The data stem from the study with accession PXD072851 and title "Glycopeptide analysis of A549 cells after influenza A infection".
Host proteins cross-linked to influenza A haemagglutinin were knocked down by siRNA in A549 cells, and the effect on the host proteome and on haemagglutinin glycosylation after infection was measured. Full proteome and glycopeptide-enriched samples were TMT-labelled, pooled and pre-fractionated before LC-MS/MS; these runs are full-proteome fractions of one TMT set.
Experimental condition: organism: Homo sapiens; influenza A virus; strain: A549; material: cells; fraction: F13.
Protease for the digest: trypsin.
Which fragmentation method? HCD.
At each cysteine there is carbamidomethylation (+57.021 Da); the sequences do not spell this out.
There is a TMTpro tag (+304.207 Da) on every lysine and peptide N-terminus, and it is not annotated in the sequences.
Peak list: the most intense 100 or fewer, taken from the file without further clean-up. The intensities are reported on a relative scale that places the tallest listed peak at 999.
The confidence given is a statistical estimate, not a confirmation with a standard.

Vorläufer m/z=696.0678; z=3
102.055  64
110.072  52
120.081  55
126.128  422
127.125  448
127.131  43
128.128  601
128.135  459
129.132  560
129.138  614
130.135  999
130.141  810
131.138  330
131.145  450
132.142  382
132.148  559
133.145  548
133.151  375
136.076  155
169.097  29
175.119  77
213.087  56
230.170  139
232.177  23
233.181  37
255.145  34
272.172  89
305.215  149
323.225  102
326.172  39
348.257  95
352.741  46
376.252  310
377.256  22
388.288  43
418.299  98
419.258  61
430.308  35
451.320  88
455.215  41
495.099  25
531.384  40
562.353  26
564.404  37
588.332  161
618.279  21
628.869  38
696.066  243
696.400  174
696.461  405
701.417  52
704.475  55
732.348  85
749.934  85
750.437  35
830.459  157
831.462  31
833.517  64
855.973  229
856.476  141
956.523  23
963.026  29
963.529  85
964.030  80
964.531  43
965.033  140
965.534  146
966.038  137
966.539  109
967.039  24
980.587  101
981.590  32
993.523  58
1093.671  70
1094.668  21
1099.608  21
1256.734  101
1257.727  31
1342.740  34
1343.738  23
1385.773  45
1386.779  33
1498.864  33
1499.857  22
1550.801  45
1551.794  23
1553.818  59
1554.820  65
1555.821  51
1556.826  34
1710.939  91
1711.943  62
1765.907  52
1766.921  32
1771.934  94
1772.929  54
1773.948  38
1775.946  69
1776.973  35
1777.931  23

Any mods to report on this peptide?
The answer is no.

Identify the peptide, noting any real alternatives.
{"APDLEYLFEKPR": 0.99}

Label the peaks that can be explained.
immonium E = 102.055; immonium F = 120.081; reporter ion = 126.128; reporter ion = 127.125; reporter ion = 127.131; reporter ion = 128.128; reporter ion = 128.135; reporter ion = 129.132; reporter ion = 129.138; reporter ion = 130.135; reporter ion = 130.141; reporter ion = 131.138; reporter ion = 131.145; reporter ion = 132.142; reporter ion = 132.148; reporter ion = 133.145; reporter ion = 133.151; immonium Y = 136.076; y1 = 175.119; int PD = 213.087; y2-NH3 = 255.145; y2 = 272.172; tag ion = 305.215; int PDL = 326.172; a1 = 348.257; y3²⁺ = 352.741; b1 = 376.252; b1+i = 377.256; int PDLE = 455.215; int EK = 562.353; b3 = 588.332; int PDLEY = 618.279; y7²⁺ = 628.869; p³⁺ = 696.066; p³⁺+i = 696.400; b4 = 701.417; y3 = 704.475; y9²⁺ = 749.934; y9²⁺+i = 750.437; b5 = 830.459; b5+i = 831.462; y4 = 833.517; y11²⁺ = 855.973; y11²⁺+i = 856.476; y5 = 980.587; y5+i = 981.590; b6 = 993.523; y6 = 1093.671; y6+i = 1094.668; y7 = 1256.734; y7+i = 1257.727; y8 = 1385.773; y8+i = 1386.779; y9 = 1498.864; y9+i = 1499.857; y11 = 1710.939; y11+i = 1711.943

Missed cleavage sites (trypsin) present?
Count: 0.

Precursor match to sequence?
The calculated m/z is 696.0658, so the error is +2.9 ppm.

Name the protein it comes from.
Succinate dehydrogenase assembly factor 2, mitochondrial (SDHAF2, Q9NX18, Homo sapiens), residues 155 to 166.